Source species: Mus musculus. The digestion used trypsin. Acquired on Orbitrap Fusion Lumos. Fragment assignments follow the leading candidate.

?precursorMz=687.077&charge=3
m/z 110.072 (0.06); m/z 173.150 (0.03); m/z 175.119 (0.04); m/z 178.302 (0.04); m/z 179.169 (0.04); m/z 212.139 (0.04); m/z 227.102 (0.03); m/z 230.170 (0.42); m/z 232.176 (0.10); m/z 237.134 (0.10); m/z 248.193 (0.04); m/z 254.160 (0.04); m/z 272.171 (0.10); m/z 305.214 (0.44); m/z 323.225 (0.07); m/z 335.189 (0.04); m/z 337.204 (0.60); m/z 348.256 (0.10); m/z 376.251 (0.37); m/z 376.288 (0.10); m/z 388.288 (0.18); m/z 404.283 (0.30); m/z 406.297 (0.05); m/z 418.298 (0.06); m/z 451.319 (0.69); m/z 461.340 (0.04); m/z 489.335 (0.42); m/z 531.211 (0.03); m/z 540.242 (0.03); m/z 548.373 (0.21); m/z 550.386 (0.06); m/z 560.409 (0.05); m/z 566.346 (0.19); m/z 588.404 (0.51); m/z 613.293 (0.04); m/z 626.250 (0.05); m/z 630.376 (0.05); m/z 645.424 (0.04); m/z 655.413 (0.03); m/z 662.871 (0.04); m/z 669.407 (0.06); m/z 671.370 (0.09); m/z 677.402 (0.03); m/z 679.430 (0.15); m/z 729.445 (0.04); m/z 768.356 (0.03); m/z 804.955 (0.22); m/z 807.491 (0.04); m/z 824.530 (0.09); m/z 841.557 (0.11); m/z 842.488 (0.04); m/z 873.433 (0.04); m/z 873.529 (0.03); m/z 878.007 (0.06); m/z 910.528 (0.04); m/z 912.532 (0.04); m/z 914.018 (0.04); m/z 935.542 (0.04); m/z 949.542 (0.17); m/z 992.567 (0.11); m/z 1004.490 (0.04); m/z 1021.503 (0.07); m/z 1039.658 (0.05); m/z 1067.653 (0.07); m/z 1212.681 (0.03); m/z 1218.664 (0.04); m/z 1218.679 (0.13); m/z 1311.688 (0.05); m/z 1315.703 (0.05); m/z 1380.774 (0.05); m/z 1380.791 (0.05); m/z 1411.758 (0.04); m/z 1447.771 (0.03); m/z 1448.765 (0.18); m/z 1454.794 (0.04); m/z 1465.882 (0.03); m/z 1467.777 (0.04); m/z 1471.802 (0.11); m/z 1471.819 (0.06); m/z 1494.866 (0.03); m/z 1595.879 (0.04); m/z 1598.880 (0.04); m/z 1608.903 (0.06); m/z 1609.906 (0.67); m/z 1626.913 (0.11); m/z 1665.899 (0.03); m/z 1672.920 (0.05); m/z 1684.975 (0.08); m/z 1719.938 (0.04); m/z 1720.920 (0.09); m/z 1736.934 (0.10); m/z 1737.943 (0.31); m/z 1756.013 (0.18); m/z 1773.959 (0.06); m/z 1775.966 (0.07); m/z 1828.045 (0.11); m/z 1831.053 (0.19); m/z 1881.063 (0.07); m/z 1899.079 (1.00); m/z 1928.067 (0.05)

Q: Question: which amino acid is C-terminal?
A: Lysine, symbol K.

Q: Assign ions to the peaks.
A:
mz,ion
451.319,y1
566.346,y2
679.430,y3
807.491,y4
935.542,y6
992.567,y7
1218.664,y9
1471.819,y11
842.488,y13++
376.251,b1
489.335,b2
588.404,b3
841.557,b5
1067.653,b7
1380.791,b11
1608.903,b13
804.955,b13++
1454.794,y11-NH3
824.530,b5-NH3
348.256,a1
461.340,a2
560.409,a3
1039.658,a7
540.242,PEGGAQ internal
305.214,whole tag

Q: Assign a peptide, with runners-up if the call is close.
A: [+304.2071]-AIVPRPEGGAQLDK[+304.2071]
Estimated confidence: 0.99
Other possibilities: n/a

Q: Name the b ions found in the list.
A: b1, b2, b3, b5, b7, b11 and b13.

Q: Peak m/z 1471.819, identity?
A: The signal at m/z 1471.819 corresponds to y11, namely the last 11 residues (PRPEGGAQLDK), charge 1+.

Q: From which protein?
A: Rho GTPase-activating protein 10 (Arhgap10, Q6Y5D8), residues 380 to 393.